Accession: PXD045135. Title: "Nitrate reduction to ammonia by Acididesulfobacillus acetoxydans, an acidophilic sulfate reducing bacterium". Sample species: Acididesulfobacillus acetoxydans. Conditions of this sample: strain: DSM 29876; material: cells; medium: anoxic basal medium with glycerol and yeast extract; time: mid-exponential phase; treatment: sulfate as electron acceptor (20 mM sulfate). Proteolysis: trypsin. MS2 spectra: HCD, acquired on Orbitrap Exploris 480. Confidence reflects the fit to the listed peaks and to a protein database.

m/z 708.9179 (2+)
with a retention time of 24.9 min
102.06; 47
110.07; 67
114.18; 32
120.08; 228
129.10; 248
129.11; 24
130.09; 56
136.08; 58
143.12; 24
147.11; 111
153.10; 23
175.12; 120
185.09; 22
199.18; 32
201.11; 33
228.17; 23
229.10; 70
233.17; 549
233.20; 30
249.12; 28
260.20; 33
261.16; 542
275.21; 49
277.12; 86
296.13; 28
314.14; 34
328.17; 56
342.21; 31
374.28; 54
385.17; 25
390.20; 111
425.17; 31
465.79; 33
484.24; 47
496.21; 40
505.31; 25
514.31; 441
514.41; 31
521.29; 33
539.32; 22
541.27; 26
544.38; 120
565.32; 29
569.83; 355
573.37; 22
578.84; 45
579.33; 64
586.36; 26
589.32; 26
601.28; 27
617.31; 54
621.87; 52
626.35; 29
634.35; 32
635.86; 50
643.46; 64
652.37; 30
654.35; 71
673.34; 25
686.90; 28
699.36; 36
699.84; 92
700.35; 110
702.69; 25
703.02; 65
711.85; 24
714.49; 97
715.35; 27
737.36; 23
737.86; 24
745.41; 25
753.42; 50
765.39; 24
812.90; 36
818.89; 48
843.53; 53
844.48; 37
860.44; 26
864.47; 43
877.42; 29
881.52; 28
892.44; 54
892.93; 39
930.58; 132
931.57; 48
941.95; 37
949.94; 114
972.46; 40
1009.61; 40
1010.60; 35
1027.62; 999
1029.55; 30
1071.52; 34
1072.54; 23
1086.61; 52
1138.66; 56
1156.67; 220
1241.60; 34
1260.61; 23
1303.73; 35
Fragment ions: immonium E = 102.06, y1-H2O = 129.10, immonium R = 129.11, y1-NH3 = 130.09, y1 = 147.11, y2 = 260.20, y5 = 573.37, b10^2+ = 579.33, a5 = 589.32, b5 = 617.31, b11^2+ = 635.86, b6 = 745.41, b7 = 844.48, b9 = 1086.61
Proposed sequence: TREMVKVLEALK
Confidence: fairly high
Competing matches: none found
Mods: none | Molecular formula: C62H113N17O18S | Calculated monoisotopic mass: 1415.8170 Da | Explained intensity: 11% | Bond coverage: 6 of 11 | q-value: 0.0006 | Source protein: Large ribosomal subunit protein uL4 (rplD, A0A8S0WEH9) | Protein positions: 136-147 | Residues the ladder does not order: T1-V5, L8-E9